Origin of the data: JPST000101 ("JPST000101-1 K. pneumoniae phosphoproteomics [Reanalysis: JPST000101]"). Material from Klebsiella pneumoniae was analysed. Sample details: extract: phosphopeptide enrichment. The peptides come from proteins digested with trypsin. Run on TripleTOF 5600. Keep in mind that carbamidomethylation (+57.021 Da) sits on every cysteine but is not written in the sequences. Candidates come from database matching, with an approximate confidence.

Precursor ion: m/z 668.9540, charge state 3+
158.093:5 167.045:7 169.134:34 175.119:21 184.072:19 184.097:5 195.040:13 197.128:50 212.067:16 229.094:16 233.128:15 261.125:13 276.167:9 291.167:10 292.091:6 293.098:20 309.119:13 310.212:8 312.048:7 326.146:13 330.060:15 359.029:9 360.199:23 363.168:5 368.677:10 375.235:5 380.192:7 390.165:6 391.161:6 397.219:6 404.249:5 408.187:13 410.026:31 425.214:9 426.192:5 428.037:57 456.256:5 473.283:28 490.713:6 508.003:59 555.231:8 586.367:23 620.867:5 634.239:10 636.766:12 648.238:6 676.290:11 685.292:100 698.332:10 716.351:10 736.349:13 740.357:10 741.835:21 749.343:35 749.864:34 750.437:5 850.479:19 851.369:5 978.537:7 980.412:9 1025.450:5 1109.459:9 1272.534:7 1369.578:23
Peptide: ANTRIGT(ph)GT(ph)NQEEIGQR
ID confidence: about even
Other candidates: ANT(ph)RIGTGT(ph)NQEEIGQR (less likely)
Organism: Klebsiella pneumoniae
Ions assigned under the best match: 158.093 is a2 | 175.119 is y1 | 360.199 is y3 | 426.192 is b8^2 | 456.256 is y4-17 | 473.283 is y4 | 676.290 is y12-98^2